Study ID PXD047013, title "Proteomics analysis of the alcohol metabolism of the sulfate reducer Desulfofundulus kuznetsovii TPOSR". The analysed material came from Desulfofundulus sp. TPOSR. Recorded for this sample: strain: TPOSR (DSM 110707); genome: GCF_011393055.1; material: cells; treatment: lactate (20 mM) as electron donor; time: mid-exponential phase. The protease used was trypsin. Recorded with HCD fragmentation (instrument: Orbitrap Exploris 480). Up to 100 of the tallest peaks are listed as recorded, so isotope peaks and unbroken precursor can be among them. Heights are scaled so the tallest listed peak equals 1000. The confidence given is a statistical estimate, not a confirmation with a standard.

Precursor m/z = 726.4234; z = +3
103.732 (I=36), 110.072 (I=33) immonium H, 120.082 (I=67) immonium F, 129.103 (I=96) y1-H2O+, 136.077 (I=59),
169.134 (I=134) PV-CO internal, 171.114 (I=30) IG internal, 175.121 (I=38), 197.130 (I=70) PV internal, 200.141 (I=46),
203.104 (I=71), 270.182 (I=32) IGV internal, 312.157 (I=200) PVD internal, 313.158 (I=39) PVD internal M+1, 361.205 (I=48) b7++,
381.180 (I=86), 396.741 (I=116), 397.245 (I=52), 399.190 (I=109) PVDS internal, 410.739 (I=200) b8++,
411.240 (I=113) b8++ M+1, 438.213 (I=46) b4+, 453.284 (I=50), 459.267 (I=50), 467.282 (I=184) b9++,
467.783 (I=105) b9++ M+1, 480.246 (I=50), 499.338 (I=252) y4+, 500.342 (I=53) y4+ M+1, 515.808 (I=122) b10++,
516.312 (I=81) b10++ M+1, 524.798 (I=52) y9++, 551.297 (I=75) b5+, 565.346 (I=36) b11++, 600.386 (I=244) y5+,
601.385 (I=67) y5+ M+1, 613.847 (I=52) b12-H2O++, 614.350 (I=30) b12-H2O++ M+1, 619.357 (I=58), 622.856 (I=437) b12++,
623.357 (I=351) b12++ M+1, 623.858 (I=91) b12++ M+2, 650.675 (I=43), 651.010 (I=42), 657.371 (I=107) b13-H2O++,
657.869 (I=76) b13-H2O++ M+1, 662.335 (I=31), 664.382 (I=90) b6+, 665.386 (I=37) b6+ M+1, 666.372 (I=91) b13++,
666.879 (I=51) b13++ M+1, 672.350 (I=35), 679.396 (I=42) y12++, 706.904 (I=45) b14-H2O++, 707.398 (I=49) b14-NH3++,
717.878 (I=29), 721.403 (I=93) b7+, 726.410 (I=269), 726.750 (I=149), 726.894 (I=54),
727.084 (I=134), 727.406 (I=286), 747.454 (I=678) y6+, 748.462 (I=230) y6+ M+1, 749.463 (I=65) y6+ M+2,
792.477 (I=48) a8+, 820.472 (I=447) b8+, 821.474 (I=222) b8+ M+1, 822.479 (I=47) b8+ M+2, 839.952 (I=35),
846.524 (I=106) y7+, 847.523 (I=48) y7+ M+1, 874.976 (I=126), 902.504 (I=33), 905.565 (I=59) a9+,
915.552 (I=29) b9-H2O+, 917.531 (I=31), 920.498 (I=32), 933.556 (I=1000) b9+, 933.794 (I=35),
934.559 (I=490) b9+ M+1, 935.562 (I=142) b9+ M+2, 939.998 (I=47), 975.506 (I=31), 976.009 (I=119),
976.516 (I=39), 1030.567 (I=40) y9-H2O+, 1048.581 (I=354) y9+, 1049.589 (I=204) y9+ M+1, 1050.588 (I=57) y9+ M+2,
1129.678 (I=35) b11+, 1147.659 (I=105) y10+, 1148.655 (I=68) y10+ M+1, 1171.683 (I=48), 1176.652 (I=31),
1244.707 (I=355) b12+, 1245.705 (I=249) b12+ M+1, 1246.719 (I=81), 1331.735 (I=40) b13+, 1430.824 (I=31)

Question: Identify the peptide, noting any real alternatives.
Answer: {"KGDHIIGVIPVDSVFTPVRK": "99%"}

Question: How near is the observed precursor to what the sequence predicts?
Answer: Calculated m/z: 726.4196; error: +5.3 ppm.